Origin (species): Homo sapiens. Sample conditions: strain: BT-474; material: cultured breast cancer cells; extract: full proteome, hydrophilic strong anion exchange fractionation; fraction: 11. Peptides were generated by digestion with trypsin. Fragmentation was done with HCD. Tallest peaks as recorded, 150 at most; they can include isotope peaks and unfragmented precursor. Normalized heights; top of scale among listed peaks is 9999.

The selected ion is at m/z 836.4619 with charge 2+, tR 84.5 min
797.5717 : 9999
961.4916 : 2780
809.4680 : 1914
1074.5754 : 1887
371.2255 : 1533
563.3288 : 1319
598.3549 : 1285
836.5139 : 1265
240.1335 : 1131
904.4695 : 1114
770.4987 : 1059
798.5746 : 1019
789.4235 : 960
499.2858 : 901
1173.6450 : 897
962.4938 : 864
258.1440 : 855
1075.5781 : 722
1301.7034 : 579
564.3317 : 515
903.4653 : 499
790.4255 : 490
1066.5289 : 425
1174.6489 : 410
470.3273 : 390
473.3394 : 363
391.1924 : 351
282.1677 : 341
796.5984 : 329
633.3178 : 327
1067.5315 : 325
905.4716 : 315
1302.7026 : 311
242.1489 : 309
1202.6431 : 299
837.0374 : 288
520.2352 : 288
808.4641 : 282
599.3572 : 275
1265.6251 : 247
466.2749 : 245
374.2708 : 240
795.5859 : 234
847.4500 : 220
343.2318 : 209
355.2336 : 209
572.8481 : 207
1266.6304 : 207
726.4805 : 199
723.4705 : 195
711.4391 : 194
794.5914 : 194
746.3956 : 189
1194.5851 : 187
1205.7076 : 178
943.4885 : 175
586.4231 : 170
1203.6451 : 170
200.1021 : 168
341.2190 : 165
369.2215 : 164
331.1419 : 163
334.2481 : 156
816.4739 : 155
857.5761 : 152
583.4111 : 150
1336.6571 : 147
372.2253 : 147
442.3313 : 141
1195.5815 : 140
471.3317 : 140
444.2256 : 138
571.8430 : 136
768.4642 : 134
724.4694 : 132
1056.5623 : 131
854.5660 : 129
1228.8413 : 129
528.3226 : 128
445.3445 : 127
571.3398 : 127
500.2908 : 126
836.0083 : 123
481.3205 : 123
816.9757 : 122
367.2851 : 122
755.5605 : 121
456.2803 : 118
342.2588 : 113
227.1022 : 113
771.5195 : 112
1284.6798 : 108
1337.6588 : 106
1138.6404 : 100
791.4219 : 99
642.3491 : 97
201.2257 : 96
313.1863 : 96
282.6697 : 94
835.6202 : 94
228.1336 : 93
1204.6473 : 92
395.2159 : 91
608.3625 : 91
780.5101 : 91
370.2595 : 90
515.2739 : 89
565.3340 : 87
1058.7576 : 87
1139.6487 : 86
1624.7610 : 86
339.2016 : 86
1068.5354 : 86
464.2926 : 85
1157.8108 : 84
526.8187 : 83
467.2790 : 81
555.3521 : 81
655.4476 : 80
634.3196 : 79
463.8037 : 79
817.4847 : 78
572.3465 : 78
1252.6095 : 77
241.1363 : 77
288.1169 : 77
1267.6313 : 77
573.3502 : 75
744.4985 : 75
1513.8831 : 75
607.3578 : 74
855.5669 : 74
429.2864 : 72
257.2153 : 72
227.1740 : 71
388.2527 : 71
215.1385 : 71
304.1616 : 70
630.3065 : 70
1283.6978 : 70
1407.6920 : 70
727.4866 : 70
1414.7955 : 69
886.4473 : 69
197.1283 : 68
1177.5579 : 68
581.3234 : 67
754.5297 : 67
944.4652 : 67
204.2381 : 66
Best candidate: [Carbamyl]-TLLQVLGGTILESER 99%
Monoisotopic mass: 1670.9203 Da; Intensity explained: 38%; Cleavages seen: 12 of 14; Source protein: Nucleolar protein 9 (NOP9, Q86U38); Location: 209-223; Species: Homo sapiens; Precursor neutral mass: 1670.909 Da
Peak assignments: int(LGG) (228.1336), b2-H2O (240.1335), b2-H2O 13C (241.1363), b2 (258.1440), y2 (304.1616), int(LQV) (341.2190), a3 (343.2318), int(LLQ) (355.2336), b3 (371.2255), b3 13C (372.2253), y3 (391.1924), y8-NH3^2 (444.2256), b4 (499.2858), b4 13C (500.2908), y4 (520.2352), b5-NH3 (581.3234), b5 (598.3549), b5 13C (599.3572), y5 (633.3178), y5 13C (634.3196), y12-H2O^2 (642.3491), b6 (711.4391), y6 (746.3956), b7 (768.4642), y7 (847.4500), y8 (904.4695), y8 13C (905.4716), y9-H2O (943.4885), y9-NH3 (944.4652), y9 (961.4916), y9 13C (962.4938), y10-H2O (1056.5623), y10 (1074.5754), y10 13C (1075.5781), y11 (1173.6450), y11 13C (1174.6489), y12-H2O (1283.6978), y12-NH3 (1284.6798), y12 (1301.7034), y12 13C (1302.7026), y13 (1414.7955)